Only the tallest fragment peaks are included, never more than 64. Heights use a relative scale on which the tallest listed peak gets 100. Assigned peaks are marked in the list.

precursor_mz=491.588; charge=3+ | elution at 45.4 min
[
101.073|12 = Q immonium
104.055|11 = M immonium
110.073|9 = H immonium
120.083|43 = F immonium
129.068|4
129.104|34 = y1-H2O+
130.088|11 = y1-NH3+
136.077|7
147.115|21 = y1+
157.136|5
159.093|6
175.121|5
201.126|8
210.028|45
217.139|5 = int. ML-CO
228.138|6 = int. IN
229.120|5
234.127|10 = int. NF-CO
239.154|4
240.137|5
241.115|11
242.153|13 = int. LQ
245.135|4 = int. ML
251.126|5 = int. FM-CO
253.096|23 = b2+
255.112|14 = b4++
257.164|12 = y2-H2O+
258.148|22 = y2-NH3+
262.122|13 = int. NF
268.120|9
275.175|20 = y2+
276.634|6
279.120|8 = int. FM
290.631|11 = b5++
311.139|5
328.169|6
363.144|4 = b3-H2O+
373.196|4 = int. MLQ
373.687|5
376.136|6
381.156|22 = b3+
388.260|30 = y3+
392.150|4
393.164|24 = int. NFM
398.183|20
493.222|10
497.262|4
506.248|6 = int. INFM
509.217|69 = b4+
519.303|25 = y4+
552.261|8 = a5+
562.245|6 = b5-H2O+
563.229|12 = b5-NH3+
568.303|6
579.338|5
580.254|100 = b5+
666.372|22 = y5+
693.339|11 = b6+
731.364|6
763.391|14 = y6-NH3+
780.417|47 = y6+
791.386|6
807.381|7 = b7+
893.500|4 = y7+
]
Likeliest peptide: DHQQAINFMLQK (confidence 0.99)
Formula: C64H101N19O19S
Explained intensity: 78%
Bond coverage: 10 of 11
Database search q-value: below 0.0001
Stretches of unproven order: D1-H2

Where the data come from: Recorded for this sample: material: bacterial cells; medium: meat simulation medium; time: exponential growth phase. The sample was digested using trypsin. The mass spectrometer used was Q Exactive HF-X, with HCD as the fragmentation method.